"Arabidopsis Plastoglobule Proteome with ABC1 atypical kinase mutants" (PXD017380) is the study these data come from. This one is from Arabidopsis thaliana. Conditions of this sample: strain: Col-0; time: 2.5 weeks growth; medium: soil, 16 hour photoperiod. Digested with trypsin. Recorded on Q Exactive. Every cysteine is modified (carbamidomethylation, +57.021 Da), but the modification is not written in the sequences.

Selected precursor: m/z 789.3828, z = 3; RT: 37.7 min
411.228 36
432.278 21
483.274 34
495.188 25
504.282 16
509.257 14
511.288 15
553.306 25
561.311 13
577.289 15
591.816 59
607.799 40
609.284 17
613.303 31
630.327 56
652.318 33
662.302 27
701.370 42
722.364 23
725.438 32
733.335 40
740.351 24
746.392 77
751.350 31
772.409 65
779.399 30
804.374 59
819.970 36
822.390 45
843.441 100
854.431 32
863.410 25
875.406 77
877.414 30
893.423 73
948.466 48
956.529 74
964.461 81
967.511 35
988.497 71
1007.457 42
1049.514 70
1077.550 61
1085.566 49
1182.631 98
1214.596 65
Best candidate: no peptide assigned